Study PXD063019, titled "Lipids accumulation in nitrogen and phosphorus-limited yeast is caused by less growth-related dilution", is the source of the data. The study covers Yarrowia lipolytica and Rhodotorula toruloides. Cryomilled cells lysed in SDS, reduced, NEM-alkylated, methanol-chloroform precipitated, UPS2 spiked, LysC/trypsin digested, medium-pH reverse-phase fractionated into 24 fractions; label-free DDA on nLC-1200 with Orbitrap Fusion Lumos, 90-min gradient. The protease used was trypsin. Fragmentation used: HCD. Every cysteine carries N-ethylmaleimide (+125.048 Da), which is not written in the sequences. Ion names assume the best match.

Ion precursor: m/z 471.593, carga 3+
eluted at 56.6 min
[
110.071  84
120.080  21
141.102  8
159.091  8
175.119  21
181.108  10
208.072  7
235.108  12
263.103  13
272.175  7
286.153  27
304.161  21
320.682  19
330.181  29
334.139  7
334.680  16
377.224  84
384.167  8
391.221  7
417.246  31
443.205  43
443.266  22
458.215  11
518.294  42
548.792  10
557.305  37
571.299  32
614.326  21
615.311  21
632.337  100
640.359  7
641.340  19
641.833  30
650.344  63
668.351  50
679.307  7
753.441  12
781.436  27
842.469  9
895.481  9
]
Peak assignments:
175.119 → y(1)
304.161 → y(2)
417.246 → y(3)
518.294 → y(4)
632.337 → y(5)
842.469 → y(7)
557.305 → y(9)^2
650.344 → y(10)^2
571.299 → b(4)
286.153 → b(4)^2
668.351 → b(5)
334.680 → b(5)^2
781.436 → b(6)
391.221 → b(6)^2
895.481 → b(7)
614.326 → y(5)-H2O
615.311 → y(5)-NH3
548.792 → y(9)-NH3^2
641.340 → y(10)-H2O^2
641.833 → y(10)-NH3^2
272.175 → a(2)
640.359 → a(5)
753.441 → a(6)
458.215 → internal-WRD
159.091 → immonium W
What it could be: {"LWRDPLNTIER": "almost certain, 99%"}
PTMs: none; Chemical formula: C63H101N19O18; Matched intensity: 63%; Bonds covered: 9 of 10; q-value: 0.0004; Measured neutral mass: 1411.757 Da; Order not fixed by the main ion series: R3-D4